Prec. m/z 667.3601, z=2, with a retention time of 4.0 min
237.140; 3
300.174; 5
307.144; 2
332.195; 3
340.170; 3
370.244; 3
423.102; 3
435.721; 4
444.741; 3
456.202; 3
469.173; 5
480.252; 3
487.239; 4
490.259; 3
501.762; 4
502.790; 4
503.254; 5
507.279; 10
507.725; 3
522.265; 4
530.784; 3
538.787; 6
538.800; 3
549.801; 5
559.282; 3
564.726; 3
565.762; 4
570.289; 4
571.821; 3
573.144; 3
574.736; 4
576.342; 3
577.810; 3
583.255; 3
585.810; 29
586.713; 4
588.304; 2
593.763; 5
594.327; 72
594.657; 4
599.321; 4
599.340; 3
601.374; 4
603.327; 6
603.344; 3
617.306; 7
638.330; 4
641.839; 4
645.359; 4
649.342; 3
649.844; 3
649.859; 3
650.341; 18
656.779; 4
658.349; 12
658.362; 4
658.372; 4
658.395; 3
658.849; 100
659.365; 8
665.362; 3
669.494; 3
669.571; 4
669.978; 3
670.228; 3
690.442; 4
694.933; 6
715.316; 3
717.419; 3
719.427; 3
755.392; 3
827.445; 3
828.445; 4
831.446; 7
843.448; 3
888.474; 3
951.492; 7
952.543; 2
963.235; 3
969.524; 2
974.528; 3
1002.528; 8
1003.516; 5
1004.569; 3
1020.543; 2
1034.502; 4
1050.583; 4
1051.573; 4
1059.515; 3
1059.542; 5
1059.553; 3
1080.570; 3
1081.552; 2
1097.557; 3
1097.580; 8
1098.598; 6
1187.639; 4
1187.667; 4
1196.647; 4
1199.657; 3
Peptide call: HVNRPINGNGKQ, confident
Formula: C55H92N22O17
Calculated monoisotopic mass: 1332.7011 Da
Precursor error: +3.4 ppm
Precursor neutral mass: 1332.706 Da
Assigned peaks:
y3 332.195
b8²⁺ 444.741
b4-NH3 490.259
b9²⁺ 501.762
y5 503.254
b4 507.279
b11-NH3²⁺ 585.810
b11²⁺ 594.327
y6 617.306
precursor-H2O²⁺ 658.349
precursor-NH3²⁺ 658.849
b6 717.419
y8 827.445
b7 831.446
b8 888.474
a9 974.528
b9 1002.528
b10 1059.542
y10-NH3 1080.570
y10 1097.580
b11 1187.639
y11 1196.647

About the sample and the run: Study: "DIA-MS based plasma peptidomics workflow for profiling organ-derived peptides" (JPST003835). Sample origin: Mus musculus. Endogenous peptide extraction from mouse plasma (6 µL equivalent) and organs (400 µg equivalent); timsTOF HT LC-MS with DDA and DIA acquisition; some liver DDA runs compare precursor charge ranges 1-5 and 2-5. Sample conditions: material: liver; extract: endogenous peptide extract. No enzymatic digestion preceded the measurement of these peptides. Recorded on timsTOF HT.